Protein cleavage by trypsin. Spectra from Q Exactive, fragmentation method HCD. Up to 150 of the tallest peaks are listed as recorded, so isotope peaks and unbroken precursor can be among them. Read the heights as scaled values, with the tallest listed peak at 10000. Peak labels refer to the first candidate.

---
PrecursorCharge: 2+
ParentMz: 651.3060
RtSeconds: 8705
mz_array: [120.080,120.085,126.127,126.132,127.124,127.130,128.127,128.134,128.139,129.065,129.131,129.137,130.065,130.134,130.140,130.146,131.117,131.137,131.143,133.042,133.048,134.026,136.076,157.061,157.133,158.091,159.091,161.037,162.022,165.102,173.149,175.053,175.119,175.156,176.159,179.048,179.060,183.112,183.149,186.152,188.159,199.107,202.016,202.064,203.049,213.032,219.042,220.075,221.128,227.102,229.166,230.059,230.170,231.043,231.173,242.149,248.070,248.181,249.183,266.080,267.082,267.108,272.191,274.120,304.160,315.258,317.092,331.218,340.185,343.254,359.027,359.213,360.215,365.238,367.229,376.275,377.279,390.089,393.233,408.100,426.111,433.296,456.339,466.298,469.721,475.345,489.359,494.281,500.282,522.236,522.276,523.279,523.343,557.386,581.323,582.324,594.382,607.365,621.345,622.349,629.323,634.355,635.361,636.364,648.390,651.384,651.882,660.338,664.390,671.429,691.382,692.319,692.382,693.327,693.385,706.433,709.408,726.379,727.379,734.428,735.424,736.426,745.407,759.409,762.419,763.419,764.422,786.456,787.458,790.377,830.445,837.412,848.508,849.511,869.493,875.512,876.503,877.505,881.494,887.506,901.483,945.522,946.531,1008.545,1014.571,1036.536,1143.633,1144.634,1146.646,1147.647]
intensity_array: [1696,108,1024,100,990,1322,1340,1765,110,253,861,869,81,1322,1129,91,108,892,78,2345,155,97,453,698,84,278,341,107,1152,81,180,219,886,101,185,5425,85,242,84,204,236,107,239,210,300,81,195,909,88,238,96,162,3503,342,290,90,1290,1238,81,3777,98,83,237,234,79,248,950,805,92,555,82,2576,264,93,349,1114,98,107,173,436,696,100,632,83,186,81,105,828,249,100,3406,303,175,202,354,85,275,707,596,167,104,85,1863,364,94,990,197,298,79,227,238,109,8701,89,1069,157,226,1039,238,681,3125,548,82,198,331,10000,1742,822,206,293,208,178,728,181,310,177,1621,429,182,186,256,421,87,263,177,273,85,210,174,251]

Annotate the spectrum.
- 179.048: y1+
- 266.080: y2+
- 426.111: y3+
- 359.213: b1+
- 522.276: b2+
- 635.361: b3+
- 692.382: b4+
- 763.419: b5+
- 876.503: b6+
- 1036.536: b7+
- 161.037: y1-H2O+
- 248.070: y2-H2O+
- 408.100: y3-H2O+
- 745.407: b5-H2O+
- 331.218: a1+
- 494.281: a2+
- 607.365: a3+
- 664.390: a4+
- 735.424: a5+
- 848.508: a6+
- 1008.545: a7+
- 129.065: GA internal
- 242.149: LGA internal
- 274.120: IC[Carbamidomethyl] internal
- 133.042: immonium C(cam)
- 136.076: immonium Y
- 230.170: cleaved tag
- 126.127: reporter ion
- 126.132: reporter ion
- 127.124: reporter ion
- 127.130: reporter ion
- 128.127: reporter ion
- 128.134: reporter ion
- 128.139: reporter ion
- 129.131: reporter ion
- 129.137: reporter ion
- 130.134: reporter ion
- 130.140: reporter ion
- 130.146: reporter ion
- 131.137: reporter ion
- 131.143: reporter ion
- 231.173: cleaved tag M+1
- 267.082: y2+ M+1
- 360.215: b1+ M+1
- 523.279: b2+ M+1
- 636.364: b3+ M+1
- 693.385: b4+ M+1
- 736.426: a5+ M+1
- 764.422: b5+ M+1
- 849.511: a6+ M+1
- 877.505: b6+ M+1

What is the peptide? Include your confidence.
1. [TMT6plex]-EYLGAIC[Carbamidomethyl]SC[Carbamidomethyl] (confidence 99%)

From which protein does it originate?
Fibronectin (FN1, P02751), residues 2402 to 2410.

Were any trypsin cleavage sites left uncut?
None present.

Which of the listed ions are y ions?
y1, y2 and y3.

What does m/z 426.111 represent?
The signal at m/z 426.111 corresponds to y3+, namely the last 3 residues (CSC), charge 1+.